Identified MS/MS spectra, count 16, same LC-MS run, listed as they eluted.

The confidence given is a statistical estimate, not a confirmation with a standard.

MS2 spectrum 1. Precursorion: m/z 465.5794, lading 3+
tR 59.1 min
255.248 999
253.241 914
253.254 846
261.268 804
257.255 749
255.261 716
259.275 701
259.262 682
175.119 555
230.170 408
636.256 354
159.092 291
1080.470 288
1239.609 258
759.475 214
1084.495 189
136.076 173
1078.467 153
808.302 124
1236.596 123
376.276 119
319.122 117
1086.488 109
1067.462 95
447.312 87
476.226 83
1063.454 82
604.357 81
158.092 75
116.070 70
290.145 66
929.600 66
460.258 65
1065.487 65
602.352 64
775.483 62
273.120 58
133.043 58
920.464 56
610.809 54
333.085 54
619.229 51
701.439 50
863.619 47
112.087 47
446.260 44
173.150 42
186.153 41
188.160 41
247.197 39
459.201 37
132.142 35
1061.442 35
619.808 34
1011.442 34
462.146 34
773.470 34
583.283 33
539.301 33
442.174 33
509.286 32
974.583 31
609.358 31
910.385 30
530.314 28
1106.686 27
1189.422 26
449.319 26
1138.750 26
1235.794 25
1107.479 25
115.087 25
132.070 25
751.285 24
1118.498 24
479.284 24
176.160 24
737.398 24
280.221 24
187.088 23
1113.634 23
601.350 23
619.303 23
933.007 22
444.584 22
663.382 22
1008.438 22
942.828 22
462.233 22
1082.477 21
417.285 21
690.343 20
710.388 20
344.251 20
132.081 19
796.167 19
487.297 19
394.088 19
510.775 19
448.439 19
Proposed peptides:
1. (+229.16)-K(+229.16)GDC(+57.02)WDR | 0.99
Identified fragments: 112.087: immonium R-NH3, 133.043: immonium C(cam), 158.092: y1-NH3, 159.092: immonium W, 175.119: y1, 230.170: cleaved tag, 273.120: y2-NH3, 290.145: y2, 459.201: y3-NH3, 460.258: b4 2+, 476.226: y3, 610.809: b6 2+, 619.229: y4-NH3, 636.256: y4, 751.285: y5, 759.475: b3, 808.302: y6

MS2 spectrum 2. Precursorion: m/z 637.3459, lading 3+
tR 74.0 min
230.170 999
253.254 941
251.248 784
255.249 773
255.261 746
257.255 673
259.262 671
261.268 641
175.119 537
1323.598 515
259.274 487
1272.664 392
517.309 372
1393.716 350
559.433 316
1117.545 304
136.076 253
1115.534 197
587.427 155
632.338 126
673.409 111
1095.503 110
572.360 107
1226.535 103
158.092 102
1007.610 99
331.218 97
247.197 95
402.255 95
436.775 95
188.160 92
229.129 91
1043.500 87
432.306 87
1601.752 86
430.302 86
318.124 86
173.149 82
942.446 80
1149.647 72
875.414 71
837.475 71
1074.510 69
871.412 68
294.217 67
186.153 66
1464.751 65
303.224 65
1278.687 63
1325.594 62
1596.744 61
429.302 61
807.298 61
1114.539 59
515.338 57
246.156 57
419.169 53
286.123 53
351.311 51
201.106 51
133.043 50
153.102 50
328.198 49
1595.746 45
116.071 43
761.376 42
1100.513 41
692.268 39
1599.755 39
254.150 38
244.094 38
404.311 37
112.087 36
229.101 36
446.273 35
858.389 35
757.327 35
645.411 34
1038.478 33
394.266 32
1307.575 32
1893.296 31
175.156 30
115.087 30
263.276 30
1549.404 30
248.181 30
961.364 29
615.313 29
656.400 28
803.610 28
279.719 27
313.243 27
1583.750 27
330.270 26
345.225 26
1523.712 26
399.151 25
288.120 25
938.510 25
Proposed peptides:
1. (+229.16)-K(+229.16)PMGYNEDATVAR | 0.99
Identified fragments: 112.087: immonium R-NH3, 136.076: immonium Y, 158.092: y1-NH3, 175.119: y1, 229.129: y2-NH3, 230.170: cleaved tag, 246.156: y2, 286.123: PMG internal, 288.120: DAT internal, 294.217: b1 2+, 328.198: y3-NH3, 345.225: y3, 436.775: b4 2+, 446.273: y4, 517.309: y5, 559.433: a1, 587.427: b1, 615.313: y6-NH3, 632.338: y6, 692.268: PMGYNE internal, 761.376: y7, 858.389: y8-NH3, 875.414: y8, 1038.478: y9, 1095.503: y10, 1149.647: b6, 1226.535: y11, 1278.687: b7, 1323.598: y12, 1393.716: b8, 1464.751: b9
Probable co-eluting peptide: (+229.16)-TALGTYTC(+57.02)R (2+, m/z 636.34): 402.255: b2, 515.338: b3, 572.360: b4, 673.409: b5, 757.327: y6

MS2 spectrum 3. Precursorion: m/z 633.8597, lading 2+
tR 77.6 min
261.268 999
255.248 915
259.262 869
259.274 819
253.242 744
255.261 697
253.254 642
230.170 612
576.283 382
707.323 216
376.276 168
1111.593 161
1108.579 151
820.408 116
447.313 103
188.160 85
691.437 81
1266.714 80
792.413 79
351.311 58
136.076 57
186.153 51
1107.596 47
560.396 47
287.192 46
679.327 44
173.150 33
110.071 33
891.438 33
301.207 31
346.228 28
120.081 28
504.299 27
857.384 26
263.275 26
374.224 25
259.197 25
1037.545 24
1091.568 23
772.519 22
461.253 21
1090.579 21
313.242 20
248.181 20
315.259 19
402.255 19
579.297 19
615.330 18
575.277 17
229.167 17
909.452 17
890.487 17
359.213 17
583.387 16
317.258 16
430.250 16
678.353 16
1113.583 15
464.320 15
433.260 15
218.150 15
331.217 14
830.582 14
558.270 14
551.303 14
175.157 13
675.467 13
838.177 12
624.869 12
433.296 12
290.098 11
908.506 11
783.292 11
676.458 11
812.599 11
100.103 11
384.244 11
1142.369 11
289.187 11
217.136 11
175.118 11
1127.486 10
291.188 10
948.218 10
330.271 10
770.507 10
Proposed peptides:
1. (+229.16)-GSSDMIAK(+229.16) | 0.90
Identified fragments: 230.170: cleaved tag, 259.197: a1, 287.192: b1, 374.224: b2, 376.276: y1, 433.260: a3, 447.313: y2, 461.253: b3, 558.270: b4-H2O, 560.396: y3, 576.283: b4, 679.327: a5, 691.437: y4, 707.323: b5, 792.413: a6, 820.408: b6, 891.438: b7, 1266.714: prec

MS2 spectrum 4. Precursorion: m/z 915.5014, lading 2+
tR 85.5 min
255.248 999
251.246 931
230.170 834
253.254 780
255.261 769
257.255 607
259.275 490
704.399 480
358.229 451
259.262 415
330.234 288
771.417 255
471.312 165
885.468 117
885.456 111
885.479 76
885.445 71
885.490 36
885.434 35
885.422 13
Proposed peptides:
1. (+229.16)-QLQGDNIQPC(+57.02)AK(+229.16) | 0.90
Identified fragments: 230.170: cleaved tag, 330.234: a1, 358.229: b1, 471.312: b2, 704.399: y4, 771.417: b5, 885.468: b6

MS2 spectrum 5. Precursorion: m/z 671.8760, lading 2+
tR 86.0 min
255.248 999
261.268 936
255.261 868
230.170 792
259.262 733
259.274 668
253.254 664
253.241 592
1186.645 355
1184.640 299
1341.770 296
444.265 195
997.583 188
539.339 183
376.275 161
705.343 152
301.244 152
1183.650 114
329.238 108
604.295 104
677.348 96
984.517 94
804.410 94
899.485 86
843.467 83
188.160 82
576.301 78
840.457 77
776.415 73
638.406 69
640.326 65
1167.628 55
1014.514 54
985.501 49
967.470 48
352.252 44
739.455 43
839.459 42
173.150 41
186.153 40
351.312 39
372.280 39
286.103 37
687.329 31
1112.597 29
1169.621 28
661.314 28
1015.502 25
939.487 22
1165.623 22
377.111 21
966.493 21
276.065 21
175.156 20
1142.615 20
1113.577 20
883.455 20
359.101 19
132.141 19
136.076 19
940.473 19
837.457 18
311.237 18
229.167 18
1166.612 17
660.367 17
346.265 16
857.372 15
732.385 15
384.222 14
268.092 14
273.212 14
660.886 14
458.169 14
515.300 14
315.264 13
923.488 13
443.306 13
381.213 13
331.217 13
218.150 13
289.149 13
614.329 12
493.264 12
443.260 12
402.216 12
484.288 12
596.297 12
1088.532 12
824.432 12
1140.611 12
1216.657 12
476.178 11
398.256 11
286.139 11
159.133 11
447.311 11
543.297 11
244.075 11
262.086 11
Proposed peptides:
1. (+229.16)-VDC(+57.02)TVYK(+229.16) | 0.90
Identified fragments: 136.076: immonium Y, 230.170: cleaved tag, 301.244: a1, 329.238: b1, 376.275: y1, 444.265: b2, 539.339: y2, 576.301: a3, 604.295: b3, 638.406: y3, 677.348: a4, 687.329: b4-H2O, 705.343: b4, 739.455: y4, 776.415: a5, 804.410: b5, 899.485: y5, 967.470: b6, 1014.514: y6

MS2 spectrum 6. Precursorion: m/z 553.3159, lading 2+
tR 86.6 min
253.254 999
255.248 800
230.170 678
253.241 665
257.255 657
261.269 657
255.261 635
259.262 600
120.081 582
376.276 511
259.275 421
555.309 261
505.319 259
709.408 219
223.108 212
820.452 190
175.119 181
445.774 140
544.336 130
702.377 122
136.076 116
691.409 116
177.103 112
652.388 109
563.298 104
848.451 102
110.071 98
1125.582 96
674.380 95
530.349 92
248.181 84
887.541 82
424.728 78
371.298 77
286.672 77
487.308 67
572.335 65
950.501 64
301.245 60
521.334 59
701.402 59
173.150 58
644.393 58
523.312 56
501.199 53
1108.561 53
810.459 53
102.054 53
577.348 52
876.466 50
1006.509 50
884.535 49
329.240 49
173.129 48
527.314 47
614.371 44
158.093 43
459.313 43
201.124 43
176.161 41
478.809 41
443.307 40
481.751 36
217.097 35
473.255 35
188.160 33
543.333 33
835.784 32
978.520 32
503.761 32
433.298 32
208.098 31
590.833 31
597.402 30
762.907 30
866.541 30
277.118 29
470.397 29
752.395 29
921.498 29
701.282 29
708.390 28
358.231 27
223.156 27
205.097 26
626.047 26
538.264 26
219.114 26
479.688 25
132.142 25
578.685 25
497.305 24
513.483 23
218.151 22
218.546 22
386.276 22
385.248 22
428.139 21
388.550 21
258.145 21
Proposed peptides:
1. (+229.16)-VVDASVMR | 0.90
Identified fragments: 158.093: y1-NH3, 175.119: y1, 230.170: cleaved tag, 301.245: a1, 329.240: b1, 543.333: b3, 563.298: y5, 614.371: b4, 701.402: b5
Probable co-eluting peptide: (+229.16)-RGEFETGFEK(+229.16) (3+, m/z 553.30): 376.276: y1, 505.319: y2, 572.335: b3, 652.388: y3, 709.408: y4, 810.459: y5, 848.451: b5

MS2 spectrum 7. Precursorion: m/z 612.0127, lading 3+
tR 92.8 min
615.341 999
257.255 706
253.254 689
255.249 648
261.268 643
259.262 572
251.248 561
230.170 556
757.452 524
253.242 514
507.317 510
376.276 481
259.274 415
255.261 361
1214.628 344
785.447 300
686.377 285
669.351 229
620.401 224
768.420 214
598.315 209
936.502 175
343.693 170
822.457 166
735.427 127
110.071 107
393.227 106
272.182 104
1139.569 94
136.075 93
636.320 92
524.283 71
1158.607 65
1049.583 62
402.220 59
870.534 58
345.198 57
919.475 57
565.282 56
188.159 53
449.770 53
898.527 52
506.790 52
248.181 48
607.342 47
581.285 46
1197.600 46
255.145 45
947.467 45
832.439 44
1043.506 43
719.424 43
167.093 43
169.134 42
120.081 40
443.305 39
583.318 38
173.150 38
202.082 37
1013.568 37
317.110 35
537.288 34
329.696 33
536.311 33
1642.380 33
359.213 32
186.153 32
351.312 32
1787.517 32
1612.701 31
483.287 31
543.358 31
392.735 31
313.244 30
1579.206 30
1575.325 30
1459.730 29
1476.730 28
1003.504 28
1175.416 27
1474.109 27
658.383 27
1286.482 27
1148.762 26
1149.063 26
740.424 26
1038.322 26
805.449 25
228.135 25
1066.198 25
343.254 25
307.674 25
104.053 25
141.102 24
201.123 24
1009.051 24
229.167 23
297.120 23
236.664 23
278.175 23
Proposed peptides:
1. (+229.16)-RNDAVINSDLMK(+229.16) | 0.99
Identified fragments: 104.053: immonium M, 230.170: cleaved tag, 317.110: NSD internal, 343.693: b4 2+, 359.213: y4-H2O 2+, 376.276: y1, 393.227: b5 2+, 449.770: b6 2+, 483.287: b2-NH3, 506.790: b7 2+, 507.317: y2, 598.315: b3-NH3, 615.341: b3, 620.401: y3, 658.383: a4, 669.351: b4-NH3, 686.377: b4, 735.427: y4, 757.452: a5, 768.420: b5-NH3, 785.447: b5, 822.457: y5, 870.534: a6, 898.527: b6, 919.475: y6-NH3, 936.502: y6, 1049.583: y7, 1197.600: b9-NH3, 1214.628: b9

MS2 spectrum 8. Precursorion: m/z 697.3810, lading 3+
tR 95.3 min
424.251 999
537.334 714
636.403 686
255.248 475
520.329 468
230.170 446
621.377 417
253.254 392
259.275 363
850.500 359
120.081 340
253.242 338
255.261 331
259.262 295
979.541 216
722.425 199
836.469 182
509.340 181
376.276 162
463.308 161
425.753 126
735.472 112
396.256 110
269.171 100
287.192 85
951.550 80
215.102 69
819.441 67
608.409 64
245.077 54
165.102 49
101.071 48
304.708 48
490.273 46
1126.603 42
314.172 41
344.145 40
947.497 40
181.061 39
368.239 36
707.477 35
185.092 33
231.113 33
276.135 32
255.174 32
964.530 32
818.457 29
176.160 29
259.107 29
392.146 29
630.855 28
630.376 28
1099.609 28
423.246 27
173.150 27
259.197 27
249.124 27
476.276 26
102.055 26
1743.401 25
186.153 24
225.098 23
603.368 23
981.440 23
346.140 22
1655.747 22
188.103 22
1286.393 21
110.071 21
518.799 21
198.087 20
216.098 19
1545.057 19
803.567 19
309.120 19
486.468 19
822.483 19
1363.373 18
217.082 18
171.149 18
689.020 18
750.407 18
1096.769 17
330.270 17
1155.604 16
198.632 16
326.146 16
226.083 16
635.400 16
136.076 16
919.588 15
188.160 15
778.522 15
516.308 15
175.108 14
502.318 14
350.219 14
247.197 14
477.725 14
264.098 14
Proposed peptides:
1. (+229.16)-GHIVVDEFQNTTGSK(+229.16) | 0.99
Identified fragments: 101.071: immonium Q, 102.055: immonium E, 110.071: immonium H, 120.081: immonium F, 188.103: NT-CO internal, 198.087: NT-H2O internal, 215.102: VD internal, 216.098: NT internal, 217.082: DE-CO internal, 230.170: cleaved tag, 245.077: DE internal, 259.197: a1, 269.171: b3 2+, 276.135: FQ internal, 287.192: b1, 314.172: VVD internal, 344.145: VDE internal, 350.219: HIV internal, 368.239: b5 2+, 376.276: y1, 392.146: DEF internal, 396.256: a2, 424.251: b2, 425.753: b6 2+, 463.308: y2, 490.273: b7 2+, 502.318: y3-H2O, 509.340: a3, 520.329: y3, 537.334: b3, 603.368: y4-H2O, 608.409: a4, 621.377: y4, 636.403: b4, 707.477: a5, 722.425: y5, 735.472: b5, 818.457: y6-H2O, 819.441: y6-NH3, 836.469: y6, 850.500: b6, 947.497: y7-NH3, 951.550: a7, 964.530: y7, 979.541: b7, 1126.603: b8

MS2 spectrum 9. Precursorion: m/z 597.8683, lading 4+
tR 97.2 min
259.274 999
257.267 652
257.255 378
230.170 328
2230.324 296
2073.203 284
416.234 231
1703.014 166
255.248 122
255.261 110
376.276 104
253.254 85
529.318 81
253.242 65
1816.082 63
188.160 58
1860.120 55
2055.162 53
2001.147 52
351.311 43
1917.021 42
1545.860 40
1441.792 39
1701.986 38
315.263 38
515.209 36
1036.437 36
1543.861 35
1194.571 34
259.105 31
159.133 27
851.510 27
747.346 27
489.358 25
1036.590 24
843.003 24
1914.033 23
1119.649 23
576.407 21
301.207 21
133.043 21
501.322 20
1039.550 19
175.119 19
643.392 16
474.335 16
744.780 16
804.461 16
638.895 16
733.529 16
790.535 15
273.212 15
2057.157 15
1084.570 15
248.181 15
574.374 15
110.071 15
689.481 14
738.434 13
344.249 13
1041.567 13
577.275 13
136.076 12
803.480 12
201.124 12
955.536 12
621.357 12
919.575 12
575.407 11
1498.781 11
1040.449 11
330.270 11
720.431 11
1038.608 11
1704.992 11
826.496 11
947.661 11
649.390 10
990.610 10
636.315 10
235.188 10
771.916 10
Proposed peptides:
1. (+229.16)-ADIPK(+229.16)EEAETLK(+229.16)K(+229.16) | 0.90
Identified fragments: 230.170: cleaved tag, 273.212: a1, 301.207: b1, 376.276: y1, 416.234: b2, 474.335: y4 2+, 501.322: a3, 529.318: b3, 574.374: y6 2+, 621.357: b7 2+, 638.895: y7 2+, 733.529: y2, 771.916: b10 2+, 947.661: y4, 1441.792: b9, 1860.120: y10

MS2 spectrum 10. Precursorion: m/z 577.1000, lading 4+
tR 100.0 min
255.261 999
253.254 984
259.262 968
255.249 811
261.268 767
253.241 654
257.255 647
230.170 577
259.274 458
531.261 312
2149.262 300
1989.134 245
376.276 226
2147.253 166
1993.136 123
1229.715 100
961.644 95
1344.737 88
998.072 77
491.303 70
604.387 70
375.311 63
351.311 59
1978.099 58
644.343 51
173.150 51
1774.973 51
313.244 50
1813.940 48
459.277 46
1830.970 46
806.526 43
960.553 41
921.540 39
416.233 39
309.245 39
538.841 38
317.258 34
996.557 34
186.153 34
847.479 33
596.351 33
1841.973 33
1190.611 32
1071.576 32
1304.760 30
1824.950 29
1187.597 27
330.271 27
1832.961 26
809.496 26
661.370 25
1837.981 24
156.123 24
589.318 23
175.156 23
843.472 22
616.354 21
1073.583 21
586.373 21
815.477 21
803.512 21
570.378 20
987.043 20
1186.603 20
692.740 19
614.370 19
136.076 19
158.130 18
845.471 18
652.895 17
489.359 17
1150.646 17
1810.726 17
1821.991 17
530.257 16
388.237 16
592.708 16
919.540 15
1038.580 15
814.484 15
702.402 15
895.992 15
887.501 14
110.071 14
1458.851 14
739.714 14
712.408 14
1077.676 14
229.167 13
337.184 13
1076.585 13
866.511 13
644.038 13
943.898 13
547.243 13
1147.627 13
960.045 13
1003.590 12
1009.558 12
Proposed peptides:
1. (+229.16)-GEDIK(+229.16)LDDK(+229.16)LDK(+229.16) | 0.90
Identified fragments: 230.170: cleaved tag, 376.276: y1, 388.237: a2, 416.233: b2, 491.303: y2, 531.261: b3, 538.841: y5 2+, 586.373: y3-H2O, 596.351: y6 2+, 604.387: y3, 616.354: a4, 644.038: b11 3+, 644.343: b4, 652.895: y7 2+, 961.644: y4, 1229.715: b7, 1344.737: b8

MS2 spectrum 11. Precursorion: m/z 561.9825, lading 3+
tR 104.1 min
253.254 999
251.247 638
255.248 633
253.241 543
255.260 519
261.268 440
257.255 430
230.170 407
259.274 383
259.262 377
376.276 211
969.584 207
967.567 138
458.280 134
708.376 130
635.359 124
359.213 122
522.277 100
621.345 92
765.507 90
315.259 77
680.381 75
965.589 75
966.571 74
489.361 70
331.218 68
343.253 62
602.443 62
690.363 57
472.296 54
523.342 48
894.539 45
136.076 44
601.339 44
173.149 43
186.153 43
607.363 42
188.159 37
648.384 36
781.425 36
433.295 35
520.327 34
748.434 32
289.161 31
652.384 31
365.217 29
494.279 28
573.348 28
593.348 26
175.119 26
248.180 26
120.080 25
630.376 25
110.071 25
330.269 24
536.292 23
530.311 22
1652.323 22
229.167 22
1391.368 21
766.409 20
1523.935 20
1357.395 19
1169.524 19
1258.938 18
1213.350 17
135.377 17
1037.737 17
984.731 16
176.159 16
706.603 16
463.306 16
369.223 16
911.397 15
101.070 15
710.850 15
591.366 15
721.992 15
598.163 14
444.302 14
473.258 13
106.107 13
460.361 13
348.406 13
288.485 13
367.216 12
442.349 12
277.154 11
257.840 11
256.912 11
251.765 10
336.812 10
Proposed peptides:
1. (+229.16)-IDYSINTGASGK(+229.16) | 0.90
Identified fragments: 136.076: immonium Y, 230.170: cleaved tag, 315.259: a1, 343.253: b1, 376.276: y1, 433.295: y2, 458.280: b2, 520.327: y3, 573.348: y4-H2O, 591.366: y4, 593.348: a3, 621.345: b3, 630.376: y5-H2O, 648.384: y5, 680.381: a4, 690.363: b4-H2O, 708.376: b4

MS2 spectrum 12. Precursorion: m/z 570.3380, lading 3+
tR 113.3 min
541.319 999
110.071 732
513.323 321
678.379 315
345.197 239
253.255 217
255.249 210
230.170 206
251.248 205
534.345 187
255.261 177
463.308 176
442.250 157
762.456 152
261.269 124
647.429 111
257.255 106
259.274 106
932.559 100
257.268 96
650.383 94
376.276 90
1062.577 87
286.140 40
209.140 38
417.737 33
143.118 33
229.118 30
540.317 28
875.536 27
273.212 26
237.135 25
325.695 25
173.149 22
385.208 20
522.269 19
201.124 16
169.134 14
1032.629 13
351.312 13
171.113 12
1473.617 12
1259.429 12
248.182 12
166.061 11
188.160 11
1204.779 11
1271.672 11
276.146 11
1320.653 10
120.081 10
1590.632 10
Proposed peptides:
1. (+229.16)-DPVHVGIDLASK(+229.16) | 0.99
Identified fragments: 110.071: immonium H, 143.118: GI-CO internal, 171.113: GI internal, 201.124: ID-CO internal, 209.140: VH-CO internal, 229.118: ID internal, 230.170: cleaved tag, 237.135: VH internal, 286.140: GID internal, 345.197: b1, 376.276: y1, 385.208: VGID internal, 417.737: b6 2+, 442.250: b2, 463.308: y2, 513.323: a3, 534.345: y3, 541.319: b3, 647.429: y4, 650.383: a4, 678.379: b4, 762.456: y5, 875.536: y6, 932.559: y7, 1062.577: b8

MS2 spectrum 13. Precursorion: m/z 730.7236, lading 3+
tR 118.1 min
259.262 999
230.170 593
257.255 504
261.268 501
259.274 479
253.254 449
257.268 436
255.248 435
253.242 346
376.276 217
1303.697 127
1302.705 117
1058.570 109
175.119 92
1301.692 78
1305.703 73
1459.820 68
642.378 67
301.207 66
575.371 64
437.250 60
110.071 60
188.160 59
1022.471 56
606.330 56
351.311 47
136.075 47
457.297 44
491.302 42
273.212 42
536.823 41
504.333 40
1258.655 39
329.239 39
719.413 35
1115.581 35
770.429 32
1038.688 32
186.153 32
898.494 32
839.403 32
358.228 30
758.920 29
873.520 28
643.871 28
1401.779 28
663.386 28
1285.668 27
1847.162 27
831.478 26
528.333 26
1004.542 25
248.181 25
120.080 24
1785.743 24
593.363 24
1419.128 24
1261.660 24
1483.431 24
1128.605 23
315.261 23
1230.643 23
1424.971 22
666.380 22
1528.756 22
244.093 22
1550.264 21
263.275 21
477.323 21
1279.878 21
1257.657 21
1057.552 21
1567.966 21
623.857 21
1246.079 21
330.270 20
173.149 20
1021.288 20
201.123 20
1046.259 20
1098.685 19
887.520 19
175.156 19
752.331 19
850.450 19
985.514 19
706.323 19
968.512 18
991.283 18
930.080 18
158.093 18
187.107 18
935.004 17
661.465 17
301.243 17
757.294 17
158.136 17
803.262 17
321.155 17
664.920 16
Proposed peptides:
1. (+229.16)-VQANQQSVQQMIDDK(+229.16) | 0.90
Identified fragments: 230.170: cleaved tag, 301.243: a1, 329.239: b1, 376.276: y1, 457.297: b2, 491.302: y2, 528.333: b3, 606.330: y3, 642.378: b4, 719.413: y4, 770.429: b5, 850.450: y5, 898.494: b6

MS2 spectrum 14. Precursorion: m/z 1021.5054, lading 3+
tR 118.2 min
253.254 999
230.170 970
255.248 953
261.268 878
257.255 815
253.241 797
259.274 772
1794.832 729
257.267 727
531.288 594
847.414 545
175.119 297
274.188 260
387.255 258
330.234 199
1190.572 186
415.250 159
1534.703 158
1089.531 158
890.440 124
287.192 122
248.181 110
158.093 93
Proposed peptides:
1. (+229.16)-GQM(+15.99)SFDK(+229.16)PYSEQTAQMIDQEVR | 0.90
Identified fragments: 158.093: y1-NH3, 175.119: y1, 230.170: cleaved tag, 274.188: y2, 287.192: b1, 387.255: a2, 415.250: b2, 531.288: y4, 847.414: b6-CH4SO, 890.440: y7, 1089.531: y9, 1190.572: y10, 1534.703: y13, 1794.832: y15

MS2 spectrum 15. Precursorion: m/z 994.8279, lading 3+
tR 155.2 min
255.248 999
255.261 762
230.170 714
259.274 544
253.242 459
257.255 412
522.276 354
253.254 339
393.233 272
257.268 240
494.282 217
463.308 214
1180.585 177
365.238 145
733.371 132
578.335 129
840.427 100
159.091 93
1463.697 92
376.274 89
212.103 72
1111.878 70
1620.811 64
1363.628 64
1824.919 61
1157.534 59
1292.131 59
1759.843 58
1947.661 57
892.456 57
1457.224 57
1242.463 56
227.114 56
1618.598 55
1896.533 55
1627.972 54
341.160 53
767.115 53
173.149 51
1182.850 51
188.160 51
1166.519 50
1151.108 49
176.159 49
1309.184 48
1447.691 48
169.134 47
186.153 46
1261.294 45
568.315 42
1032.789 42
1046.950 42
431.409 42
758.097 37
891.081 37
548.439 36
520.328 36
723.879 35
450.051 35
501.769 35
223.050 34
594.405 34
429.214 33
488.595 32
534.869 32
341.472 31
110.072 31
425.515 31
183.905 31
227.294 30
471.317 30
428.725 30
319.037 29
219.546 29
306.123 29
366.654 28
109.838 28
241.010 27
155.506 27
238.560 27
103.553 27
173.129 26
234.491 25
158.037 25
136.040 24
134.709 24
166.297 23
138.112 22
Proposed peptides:
1. (+229.16)-YEPNWESIDSRPVPGWFDDSK(+229.16) | 0.90
Identified fragments: 159.091: immonium W, 230.170: cleaved tag, 341.160: PGW internal, 365.238: a1, 376.274: y1, 393.233: b1, 463.308: y2, 494.282: a2, 522.276: b2, 578.335: y3, 733.371: b4, 840.427: y5, 1180.585: y8, 1363.628: b9

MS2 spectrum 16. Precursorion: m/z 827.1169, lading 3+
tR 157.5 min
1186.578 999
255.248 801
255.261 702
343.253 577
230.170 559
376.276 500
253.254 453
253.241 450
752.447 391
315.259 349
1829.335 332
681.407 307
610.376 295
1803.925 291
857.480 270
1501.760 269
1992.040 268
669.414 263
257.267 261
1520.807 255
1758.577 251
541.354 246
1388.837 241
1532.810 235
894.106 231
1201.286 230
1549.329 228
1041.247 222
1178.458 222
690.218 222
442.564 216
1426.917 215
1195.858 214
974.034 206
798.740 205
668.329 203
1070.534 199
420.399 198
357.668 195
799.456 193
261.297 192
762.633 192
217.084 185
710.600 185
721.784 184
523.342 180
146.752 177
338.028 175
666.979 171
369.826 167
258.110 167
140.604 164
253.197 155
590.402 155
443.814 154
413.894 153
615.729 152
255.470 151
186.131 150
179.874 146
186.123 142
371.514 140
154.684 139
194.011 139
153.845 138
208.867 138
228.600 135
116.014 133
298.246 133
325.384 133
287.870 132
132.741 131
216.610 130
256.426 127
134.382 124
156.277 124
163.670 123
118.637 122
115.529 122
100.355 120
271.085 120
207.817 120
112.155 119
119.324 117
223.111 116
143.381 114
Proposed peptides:
1. (+229.16)-IPTQESEDGVVELTAASFK(+229.16) | 0.99
Identified fragments: 230.170: cleaved tag, 315.259: a1, 343.253: b1, 376.276: y1, 523.342: y2, 541.354: b3, 610.376: y3, 669.414: b4, 681.407: y4, 752.447: y5, 1186.578: b9

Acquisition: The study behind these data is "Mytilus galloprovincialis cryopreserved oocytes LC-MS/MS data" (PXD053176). The sample is from Mytilus galloprovincialis. Experimental condition: material: oocytes; multiplexed conditions: seawater control, DMSO 1.5 M, ethylene glycol 1.5 M, each cryoprotectant with flash freezing or monitored slow freezing; fraction: 4. The protease here was trypsin. The mass spectrometer was LTQ Orbitrap Elite.